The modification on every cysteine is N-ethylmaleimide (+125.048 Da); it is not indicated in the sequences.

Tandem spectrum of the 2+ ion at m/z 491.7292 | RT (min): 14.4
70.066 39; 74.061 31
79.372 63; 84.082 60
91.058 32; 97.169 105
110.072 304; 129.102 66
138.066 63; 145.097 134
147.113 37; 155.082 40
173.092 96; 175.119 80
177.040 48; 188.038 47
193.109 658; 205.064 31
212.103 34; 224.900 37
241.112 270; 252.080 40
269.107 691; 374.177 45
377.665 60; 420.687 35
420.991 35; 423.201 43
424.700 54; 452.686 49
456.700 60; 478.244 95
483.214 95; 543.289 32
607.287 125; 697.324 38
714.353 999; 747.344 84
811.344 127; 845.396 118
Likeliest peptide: HMPNEQAR
Certainty: 90%
Modifications: none | Molecular formula: C39H63N15O13S | Calculated mass: 981.4450 Da | Precursor error: -1.2 ppm | Explained intensity: 53% | Cleavages seen: 3 of 7 | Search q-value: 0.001 | Protein: 26S proteasome non-ATPase regulatory subunit 2 (Rpn1, Q9VW54) | Observed mass: 981.444 Da
Peak identities: y(1)+ at 175.119, y(6)+ at 714.353, y(7)+ at 845.396, y(7)++ at 423.201, b(2)+ at 269.107, y(6)-NH3+ at 697.324, a(2)+ at 241.112, parent-NH3++ at 483.214, int PN at 212.103, immonium P at 70.066, immonium H at 110.072

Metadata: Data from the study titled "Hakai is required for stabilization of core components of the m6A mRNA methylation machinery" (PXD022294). The sample was obtained from Drosophila melanogaster. Sample details: strain: S2R+; material: cells; genotype: control knockdown (lacZ dsRNA). Cleavage enzyme: trypsin. These are HCD spectra acquired on Q Exactive Plus.